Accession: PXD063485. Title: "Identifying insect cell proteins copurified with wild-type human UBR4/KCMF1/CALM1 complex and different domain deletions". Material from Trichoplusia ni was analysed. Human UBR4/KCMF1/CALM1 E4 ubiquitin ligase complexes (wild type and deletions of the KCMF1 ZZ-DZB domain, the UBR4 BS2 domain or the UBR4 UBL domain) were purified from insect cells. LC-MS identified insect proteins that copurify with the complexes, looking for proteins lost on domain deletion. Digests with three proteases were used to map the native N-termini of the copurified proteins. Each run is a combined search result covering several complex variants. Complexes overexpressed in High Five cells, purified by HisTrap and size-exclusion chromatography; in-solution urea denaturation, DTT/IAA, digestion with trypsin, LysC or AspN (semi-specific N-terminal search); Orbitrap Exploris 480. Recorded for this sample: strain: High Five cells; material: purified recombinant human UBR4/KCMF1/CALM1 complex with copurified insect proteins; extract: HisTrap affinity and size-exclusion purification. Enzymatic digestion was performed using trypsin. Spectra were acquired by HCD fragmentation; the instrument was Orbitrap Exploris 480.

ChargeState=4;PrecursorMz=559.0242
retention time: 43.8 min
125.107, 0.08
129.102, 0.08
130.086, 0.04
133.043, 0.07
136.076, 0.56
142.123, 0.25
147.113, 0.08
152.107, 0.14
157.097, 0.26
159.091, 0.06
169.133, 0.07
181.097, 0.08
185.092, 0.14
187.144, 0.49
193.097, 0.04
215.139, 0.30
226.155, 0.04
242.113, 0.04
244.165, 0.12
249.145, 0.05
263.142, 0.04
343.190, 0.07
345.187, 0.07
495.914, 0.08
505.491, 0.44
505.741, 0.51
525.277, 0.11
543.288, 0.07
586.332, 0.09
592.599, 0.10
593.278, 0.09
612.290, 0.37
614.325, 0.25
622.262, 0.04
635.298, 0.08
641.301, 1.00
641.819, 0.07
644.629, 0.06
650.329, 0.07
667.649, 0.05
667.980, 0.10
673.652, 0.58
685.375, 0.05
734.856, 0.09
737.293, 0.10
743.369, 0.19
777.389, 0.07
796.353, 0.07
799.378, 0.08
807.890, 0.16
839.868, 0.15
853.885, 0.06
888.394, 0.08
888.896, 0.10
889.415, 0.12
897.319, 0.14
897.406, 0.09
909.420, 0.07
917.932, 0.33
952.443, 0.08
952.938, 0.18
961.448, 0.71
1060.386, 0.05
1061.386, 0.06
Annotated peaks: 129.102 (y1-H2O), 130.086 (y1-NH3), 136.076 (imm. Y), 147.113 (y1), 157.097 (int PS-CO), 159.091 (imm. W), 185.092 (int PS), 187.144 (a2), 215.139 (b2), 226.155 (y2-H2O), 242.113 (int PSG), 244.165 (y2), 343.190 (y6++), 495.914 (y13+++), 505.491 (y18++++), 505.741 (y18++++ isotope), 593.278 (y15+++), 612.290 (y16+++), 641.301 (y17+++), 641.819 (y12-NH3++), 650.329 (y12++), 673.652 (y18+++), 685.375 (y6), 734.856 (y13-NH3++), 743.369 (y13++), 799.378 (y14-NH3++), 807.890 (y14++), 889.415 (y15++), 909.420 (y16-NH3++), 917.932 (y16++), 952.443 (y17-H2O++), 952.938 (y17-NH3++), 961.448 (y17++)
Suggested sequence: LTPSGYEWGARNTDRGNNPK
Assignment confidence: near certain, 99%
Chemical formula: C95H145N31O32 | Calculated mass: 2232.0672 Da | Intensity explained: 73% | Bonds covered: 10 of 19 | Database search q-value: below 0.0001 | Protein match: Pre-mRNA-processing-splicing factor 8 (LOC113502029, A0A7E5WFK0) | Residues: 2257-2276 | Precursor neutral mass: 2232.068 Da